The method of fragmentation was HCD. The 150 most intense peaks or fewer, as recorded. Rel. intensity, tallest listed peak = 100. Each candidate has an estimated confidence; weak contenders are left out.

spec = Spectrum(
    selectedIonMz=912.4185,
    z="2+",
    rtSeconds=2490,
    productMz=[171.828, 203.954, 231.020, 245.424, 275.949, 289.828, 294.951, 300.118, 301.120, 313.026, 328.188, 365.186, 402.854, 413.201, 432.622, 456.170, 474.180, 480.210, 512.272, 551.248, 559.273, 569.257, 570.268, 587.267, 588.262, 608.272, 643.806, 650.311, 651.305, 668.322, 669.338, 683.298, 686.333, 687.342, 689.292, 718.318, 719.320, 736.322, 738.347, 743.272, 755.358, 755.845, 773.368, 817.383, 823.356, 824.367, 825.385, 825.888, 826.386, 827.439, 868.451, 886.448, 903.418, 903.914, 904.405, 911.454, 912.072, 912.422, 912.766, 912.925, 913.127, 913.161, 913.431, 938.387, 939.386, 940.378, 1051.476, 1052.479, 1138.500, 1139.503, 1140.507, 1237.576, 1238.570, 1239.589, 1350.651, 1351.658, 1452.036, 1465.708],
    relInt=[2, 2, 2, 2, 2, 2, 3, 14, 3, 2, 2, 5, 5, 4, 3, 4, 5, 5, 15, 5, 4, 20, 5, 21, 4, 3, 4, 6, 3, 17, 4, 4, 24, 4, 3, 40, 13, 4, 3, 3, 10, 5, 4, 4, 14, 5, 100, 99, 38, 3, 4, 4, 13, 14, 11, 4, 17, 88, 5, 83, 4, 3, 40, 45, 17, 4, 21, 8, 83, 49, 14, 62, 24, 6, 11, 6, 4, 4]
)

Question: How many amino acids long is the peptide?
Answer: It contains 17 residues.

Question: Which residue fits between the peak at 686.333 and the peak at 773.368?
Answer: The two peaks differ by 87.035; this matches serine (S), residue mass 87.032.

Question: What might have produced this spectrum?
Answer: SSPSDIVSLDSQQDSMK
Confidence: 0.99
Lower-ranked matches: none

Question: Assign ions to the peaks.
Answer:
ion	m/z
y3	365.19
y4	480.21
y5	608.27
y6	736.32
y7	823.36
y8	938.39
y9	1051.48
y10	1138.50
y11	1237.58
y12	1350.65
y13	1465.71
y15 2+	825.39
b5	474.18
b6	587.27
b7	686.33
b8	773.37
b9	886.45
y6-H2O	718.32
b5-H2O	456.17
b6-H2O	569.26
b7-H2O	668.32
b8-H2O	755.36
b9-H2O	868.45
a6	559.27
prec-H2O 2+	903.42
prec 2+	912.42
int(PSD)	300.12
int(DIV)	328.19
int(PSDI)	413.20
int(PSDIV)	512.27
int(PSD) M+1	301.12
b7 M+1	687.34
y6-H2O M+1	719.32
y7 M+1	824.37
y15 2+ M+1	825.89
y15 2+ M+2	826.39
prec-H2O 2+ M+1	903.91
prec 2+ M+1	912.93
prec 2+ M+2	913.43
y8 M+1	939.39
y9 M+1	1052.48
y10 M+1	1139.50
y10 M+2	1140.51
y11 M+1	1238.57
y12 M+1	1351.66

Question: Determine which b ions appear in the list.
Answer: b5, b6, b7, b8 and b9.

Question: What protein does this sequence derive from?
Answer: Protein cordon-bleu (COBL, O75128), residues 411 to 427.

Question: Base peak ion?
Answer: The peak at m/z 825.385 is assigned to y15 2+, which represents the last 15 residues (PSDIVSLDSQQDSMK), charge 2+.

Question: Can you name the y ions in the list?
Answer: y3, y4, y5, y6, y7, y8, y9, y10, y11, y12, y13 and y15.